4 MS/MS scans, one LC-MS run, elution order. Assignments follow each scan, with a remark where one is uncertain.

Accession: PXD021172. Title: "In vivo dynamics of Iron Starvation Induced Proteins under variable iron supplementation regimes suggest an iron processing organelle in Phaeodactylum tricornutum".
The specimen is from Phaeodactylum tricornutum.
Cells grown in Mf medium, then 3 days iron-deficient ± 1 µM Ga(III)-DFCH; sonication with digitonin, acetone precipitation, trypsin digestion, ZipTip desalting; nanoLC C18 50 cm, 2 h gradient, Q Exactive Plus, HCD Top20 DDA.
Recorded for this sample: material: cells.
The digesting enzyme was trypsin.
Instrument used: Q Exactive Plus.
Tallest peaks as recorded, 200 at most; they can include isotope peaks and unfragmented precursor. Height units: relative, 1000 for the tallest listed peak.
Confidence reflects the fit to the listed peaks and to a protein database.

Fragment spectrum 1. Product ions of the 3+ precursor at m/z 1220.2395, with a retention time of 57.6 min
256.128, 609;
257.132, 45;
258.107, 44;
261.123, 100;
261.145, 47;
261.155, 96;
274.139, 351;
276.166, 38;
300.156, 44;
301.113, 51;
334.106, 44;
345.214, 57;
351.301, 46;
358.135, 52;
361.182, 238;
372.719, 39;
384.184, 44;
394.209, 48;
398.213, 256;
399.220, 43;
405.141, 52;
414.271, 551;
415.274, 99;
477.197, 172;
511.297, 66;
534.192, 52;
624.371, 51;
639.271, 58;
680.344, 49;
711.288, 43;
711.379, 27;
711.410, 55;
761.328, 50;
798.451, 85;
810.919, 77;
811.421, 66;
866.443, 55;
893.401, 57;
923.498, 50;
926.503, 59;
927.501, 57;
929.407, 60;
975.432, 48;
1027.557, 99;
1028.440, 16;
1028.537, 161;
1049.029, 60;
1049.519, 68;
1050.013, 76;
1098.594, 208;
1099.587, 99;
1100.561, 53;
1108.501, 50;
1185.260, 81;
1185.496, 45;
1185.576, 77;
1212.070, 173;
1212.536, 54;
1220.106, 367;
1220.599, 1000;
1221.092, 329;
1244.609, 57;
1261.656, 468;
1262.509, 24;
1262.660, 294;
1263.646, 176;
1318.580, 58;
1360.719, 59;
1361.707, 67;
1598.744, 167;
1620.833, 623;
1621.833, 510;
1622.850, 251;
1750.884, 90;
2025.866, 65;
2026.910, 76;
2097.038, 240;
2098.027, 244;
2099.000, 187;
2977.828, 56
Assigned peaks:
mz,ion
261.155,y_2
398.213,y_3
511.297,y_4
624.371,y_5
711.410,y_6
798.451,y_7
926.503,y_8
1027.557,y_9
1098.594,y_10
1261.656,y_11
1360.719,y_12
1620.833,y_14
810.919,y_14^2+
2097.038,y_18
1049.029,y_18^2+
274.139,b_3
1244.609,y_11-NH3
866.443,y_15-H2O^2+
256.128,b_3-H2O
261.123,int PY
300.156,int AVE
301.113,int AND
334.106,int AM[+15.9949]D
358.135,int GAND
405.141,int AAM[+15.9949]D
477.197,int PSYE
257.132,b_3-H2O iso1
399.220,y_3 iso1
811.421,y_14^2+ iso1
927.501,y_8 iso1
1262.660,y_11 iso1
1621.833,y_14 iso1
1622.850,y_14 iso2
2098.027,y_18 iso1
Call: SSVVGANDAGAVEAAM[+15.9949]DPSYEPYVYATQSSLIHNK via the M+1 peak
Probability: 85%
Other possibilities: SSVVGAN[+0.9840]DAGAVEAAM[+15.9949]DPSYEPYVYATQSSLIHNK 5%
The 1 Da shift has two readings: isotope or deamidation.
Matched intensity: 51%
Backbone bonds with an ion: 14 of 34
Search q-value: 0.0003

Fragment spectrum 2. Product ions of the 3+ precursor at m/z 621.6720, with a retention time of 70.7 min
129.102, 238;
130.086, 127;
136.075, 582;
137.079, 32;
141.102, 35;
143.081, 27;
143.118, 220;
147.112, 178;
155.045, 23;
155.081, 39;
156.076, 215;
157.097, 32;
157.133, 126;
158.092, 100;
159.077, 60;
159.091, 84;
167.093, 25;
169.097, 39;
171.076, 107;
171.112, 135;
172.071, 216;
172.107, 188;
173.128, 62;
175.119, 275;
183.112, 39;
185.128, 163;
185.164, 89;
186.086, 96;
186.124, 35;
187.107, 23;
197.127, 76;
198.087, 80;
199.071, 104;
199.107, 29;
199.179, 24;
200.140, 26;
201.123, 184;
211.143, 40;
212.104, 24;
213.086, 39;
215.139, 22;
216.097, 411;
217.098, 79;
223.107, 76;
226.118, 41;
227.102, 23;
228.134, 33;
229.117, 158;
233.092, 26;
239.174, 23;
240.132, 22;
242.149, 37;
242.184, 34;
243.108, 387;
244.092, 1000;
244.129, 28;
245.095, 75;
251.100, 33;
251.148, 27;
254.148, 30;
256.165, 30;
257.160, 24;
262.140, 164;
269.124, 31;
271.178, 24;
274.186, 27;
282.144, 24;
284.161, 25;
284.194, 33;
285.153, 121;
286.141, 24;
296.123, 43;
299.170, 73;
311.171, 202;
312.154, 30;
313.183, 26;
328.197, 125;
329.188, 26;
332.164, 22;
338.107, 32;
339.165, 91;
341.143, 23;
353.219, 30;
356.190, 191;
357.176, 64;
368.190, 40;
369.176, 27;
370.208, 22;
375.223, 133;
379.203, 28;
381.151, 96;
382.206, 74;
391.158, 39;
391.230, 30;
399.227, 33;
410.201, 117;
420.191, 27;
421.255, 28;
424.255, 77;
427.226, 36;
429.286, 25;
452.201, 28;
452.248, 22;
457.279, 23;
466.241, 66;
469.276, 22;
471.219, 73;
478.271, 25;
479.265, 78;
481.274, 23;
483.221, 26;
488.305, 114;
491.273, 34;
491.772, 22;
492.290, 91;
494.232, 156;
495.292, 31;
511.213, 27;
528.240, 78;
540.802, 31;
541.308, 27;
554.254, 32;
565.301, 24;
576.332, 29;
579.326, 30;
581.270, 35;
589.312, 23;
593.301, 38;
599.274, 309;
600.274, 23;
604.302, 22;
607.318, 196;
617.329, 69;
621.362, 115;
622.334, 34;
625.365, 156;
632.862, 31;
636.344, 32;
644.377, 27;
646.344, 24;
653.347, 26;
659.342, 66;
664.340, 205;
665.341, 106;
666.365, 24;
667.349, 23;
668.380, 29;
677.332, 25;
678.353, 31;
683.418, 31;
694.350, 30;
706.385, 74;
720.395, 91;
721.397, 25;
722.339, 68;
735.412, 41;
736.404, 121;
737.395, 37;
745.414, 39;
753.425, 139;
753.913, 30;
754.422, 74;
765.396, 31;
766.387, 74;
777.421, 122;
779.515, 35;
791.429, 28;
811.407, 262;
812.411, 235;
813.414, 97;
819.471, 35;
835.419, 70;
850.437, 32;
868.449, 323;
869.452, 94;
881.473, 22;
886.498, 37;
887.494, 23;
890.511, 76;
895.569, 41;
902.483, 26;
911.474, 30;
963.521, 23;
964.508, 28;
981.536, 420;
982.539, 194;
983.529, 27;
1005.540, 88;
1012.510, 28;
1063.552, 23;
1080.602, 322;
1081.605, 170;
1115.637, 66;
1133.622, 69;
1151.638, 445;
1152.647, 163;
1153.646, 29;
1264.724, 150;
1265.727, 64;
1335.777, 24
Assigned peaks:
mz,ion
147.112,y_1
262.140,y_2
375.223,y_3
488.305,y_4
625.365,y_5
313.183,y_5^2+
753.425,y_6
868.449,y_7
981.536,y_8
491.273,y_8^2+
1080.602,y_9
540.802,y_9^2+
1151.638,y_10
1264.724,y_11
632.862,y_11^2+
668.380,y_12^2+
753.913,y_14^2+
244.092,b_2
357.176,b_3
528.240,b_5
599.274,b_6
129.102,y_1-H2O
130.086,y_1-NH3
244.129,y_2-H2O
735.412,y_6-H2O
736.404,y_6-NH3
850.437,y_7-H2O
963.521,y_8-H2O
964.508,y_8-NH3
1133.622,y_10-H2O
339.165,b_3-H2O
511.213,b_5-NH3
581.270,b_6-H2O
694.350,b_7-H2O
216.097,a_2
243.108,int GNA
256.165,int ALA
284.194,int LAV
285.153,int LGN
286.141,int DLG
299.170,int NAL
356.190,int LGNA
370.208,int NALA
381.151,int DQH
492.290,int QHLL
494.232,int LDQH
217.098,a_2 iso1
245.095,b_2 iso1
491.772,y_8^2+ iso1
541.308,y_9^2+ iso1
600.274,b_6 iso1
754.422,y_6 iso1
869.452,y_7 iso1
982.539,y_8 iso1
1081.605,y_9 iso1
1152.647,y_10 iso1
1153.646,y_10 iso2
1265.727,y_11 iso1
Call: [+57.0215]-ADLGNALAVLDQHLLDK
Probability: 60%
Other possibilities: AD[+57.0215]LGNALAVLDQHLLDK 10%
The site of the modification is ambiguous.

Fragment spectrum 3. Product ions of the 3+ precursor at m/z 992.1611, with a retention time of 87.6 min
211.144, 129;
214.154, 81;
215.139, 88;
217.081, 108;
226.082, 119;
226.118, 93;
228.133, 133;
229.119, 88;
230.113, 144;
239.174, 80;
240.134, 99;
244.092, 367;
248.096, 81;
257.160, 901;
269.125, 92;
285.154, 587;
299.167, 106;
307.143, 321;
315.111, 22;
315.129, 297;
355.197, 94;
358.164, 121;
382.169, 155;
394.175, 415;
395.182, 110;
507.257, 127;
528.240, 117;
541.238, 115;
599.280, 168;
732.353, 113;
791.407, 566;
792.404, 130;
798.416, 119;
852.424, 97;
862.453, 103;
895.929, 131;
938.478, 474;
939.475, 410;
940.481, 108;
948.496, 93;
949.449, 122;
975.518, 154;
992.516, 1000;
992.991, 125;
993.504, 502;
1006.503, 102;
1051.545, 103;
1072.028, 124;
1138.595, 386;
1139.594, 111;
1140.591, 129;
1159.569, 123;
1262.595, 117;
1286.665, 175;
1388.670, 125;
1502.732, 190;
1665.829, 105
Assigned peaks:
mz,ion
307.143,y_2
394.175,y_3
507.257,y_4
791.407,y_7
938.478,y_8
1051.545,y_9
1138.595,y_10
285.154,b_2
528.240,b_4
599.280,b_5
382.169,b_3-NH3
257.160,a_2
217.081,int DT
226.082,int NE-H2O
228.133,int LN
229.119,int ID
244.092,int NE
315.129,int NEA
395.182,y_3 iso1
792.404,y_7 iso1
939.475,y_8 iso1
940.481,y_8 iso2
1139.594,y_10 iso1
1140.591,y_10 iso2
Call: [+57.0215]-NLNEAIDNKQLYDTFSLFGNILSC[+57.0215]K
Probability: 30%
Other possibilities: n/a

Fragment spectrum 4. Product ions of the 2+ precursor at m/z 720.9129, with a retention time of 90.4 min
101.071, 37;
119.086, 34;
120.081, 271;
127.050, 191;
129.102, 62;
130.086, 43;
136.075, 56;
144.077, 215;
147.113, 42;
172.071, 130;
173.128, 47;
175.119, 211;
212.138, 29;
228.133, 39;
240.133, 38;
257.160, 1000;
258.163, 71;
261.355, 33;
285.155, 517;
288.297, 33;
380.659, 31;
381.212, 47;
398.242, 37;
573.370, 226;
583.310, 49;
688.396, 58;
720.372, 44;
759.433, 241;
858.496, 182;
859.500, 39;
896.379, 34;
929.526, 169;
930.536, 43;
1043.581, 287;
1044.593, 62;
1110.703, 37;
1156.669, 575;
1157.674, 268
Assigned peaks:
mz,ion
175.119,y_1
573.370,y_5
688.396,y_6
759.433,y_7
858.496,y_8
929.526,y_9
1043.581,y_10
1156.669,y_11
172.071,b_1
285.155,b_2
398.242,b_3
583.310,b_5
381.212,b_3-NH3
144.077,a_1
257.160,a_2
228.133,int LN
258.163,a_2 iso1
859.500,y_8 iso1
930.536,y_9 iso1
1044.593,y_10 iso1
1157.674,y_11 iso1
Call: [+57.0215]-NILNAVADALLTR
Probability: 85%
Other possibilities: n/a
Mass error: +1.1 ppm
Matched intensity: 81%
Backbone bonds with an ion: 9 of 12
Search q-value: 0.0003